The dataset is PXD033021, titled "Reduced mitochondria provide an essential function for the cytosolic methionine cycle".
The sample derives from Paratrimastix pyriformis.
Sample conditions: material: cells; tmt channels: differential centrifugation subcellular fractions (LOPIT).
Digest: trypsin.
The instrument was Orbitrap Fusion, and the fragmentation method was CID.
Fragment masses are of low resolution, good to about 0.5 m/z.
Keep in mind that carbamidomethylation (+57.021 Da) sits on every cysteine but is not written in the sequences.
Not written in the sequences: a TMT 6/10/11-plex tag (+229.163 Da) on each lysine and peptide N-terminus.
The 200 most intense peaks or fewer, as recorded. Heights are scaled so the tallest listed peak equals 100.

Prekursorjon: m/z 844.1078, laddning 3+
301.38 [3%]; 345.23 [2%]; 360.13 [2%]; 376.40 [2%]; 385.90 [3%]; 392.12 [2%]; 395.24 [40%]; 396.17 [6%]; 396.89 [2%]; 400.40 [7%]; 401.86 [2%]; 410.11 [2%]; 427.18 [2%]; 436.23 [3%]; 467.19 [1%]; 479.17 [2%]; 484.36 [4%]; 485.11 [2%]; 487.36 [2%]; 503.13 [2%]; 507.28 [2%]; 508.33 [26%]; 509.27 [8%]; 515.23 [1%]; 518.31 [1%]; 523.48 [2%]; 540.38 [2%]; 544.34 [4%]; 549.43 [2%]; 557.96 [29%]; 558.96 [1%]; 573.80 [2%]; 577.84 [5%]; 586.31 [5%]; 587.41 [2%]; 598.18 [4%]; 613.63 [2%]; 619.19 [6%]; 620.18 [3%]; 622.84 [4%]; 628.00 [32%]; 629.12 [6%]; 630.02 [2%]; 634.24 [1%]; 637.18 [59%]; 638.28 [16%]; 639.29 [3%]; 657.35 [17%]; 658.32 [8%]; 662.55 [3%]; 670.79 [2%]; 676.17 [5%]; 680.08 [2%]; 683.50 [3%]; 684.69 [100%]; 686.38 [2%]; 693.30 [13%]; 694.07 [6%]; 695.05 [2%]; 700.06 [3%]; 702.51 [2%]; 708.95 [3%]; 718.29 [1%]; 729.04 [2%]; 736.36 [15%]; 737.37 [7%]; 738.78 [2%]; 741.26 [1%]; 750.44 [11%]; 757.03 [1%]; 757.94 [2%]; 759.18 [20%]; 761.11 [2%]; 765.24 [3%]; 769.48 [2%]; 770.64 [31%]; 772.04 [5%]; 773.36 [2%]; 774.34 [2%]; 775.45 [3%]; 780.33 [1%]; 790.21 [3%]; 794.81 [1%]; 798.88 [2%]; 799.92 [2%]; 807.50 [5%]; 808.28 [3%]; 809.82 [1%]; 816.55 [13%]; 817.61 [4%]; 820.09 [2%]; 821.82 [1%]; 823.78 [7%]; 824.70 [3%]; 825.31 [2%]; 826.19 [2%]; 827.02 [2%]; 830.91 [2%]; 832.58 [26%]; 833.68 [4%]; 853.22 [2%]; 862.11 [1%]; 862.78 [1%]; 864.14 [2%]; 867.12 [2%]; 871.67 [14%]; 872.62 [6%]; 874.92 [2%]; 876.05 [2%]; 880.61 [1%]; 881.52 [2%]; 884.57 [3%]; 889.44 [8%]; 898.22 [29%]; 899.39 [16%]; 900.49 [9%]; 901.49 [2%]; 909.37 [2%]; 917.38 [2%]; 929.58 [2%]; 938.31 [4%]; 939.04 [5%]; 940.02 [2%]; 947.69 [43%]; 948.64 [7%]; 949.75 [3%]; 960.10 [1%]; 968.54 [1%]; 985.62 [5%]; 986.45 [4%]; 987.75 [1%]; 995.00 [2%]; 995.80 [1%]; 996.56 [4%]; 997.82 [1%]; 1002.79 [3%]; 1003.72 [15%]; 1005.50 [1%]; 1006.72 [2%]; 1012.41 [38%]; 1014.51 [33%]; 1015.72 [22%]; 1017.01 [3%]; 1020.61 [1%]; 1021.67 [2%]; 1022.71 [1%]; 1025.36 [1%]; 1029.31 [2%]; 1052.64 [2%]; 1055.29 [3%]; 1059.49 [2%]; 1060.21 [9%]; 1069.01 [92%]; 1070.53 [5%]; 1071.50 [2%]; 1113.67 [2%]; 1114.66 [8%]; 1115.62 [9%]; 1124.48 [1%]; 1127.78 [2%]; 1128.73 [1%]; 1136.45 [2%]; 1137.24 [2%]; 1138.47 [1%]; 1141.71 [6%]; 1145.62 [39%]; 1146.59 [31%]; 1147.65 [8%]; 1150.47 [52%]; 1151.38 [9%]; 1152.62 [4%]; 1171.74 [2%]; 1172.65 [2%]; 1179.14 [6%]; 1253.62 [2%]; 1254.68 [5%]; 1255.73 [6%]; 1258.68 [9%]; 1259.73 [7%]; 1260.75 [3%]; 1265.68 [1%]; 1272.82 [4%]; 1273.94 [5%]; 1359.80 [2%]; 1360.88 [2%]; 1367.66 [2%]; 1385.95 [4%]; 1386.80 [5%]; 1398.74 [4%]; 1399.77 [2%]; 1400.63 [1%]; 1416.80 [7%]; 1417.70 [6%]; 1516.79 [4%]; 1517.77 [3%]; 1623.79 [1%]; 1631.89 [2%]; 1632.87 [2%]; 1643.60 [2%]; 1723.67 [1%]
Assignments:
301.38,b1
395.24,y3
396.17,y3 isotope
400.40,b2
508.33,y4
509.27,y4 isotope
544.34,b4
557.96,b9++
628.00,b11-H2O++
637.18,b11++ or y5
657.35,b5
658.32,b5 isotope
684.69,b12-H2O++
693.30,b12++
708.95,y12++
736.36,y6
737.37,y6 isotope
759.18,b13++
770.64,b6
773.36,y13++
816.55,b14++
871.67,b7
872.62,b7 isotope
898.22,b15++
947.69,b16++
985.62,b8
1012.41,b17++
1014.51,y8
1069.01,b18++
1114.66,b9
1115.62,y20++
1145.62,y9
1146.59,y9 isotope
1150.47,b19++
1171.74,b10
1172.65,b10 isotope
1258.68,y10
1259.73,y10 isotope
1272.82,b11
1385.95,b12
1416.80,y12
1417.70,y12 isotope
1516.79,b13
1517.77,b13 isotope
Candidates:
1) AVSGLLTNEGTLMDYVEIYGR: 99%
Modified residues: only the fixed ones
Formula: C109[13C]4H181N26[15N]O36S
Precursor error: +1.1 ppm
Share of listed intensity explained: 63%
Backbone bonds with an ion: 18 of 20
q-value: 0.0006
Protein: Alcohol dehydrogenase (PAPYR_3898, A0ABQ8UKW2)
Organism: Paratrimastix pyriformis
Measured neutral mass: 2529.302 Da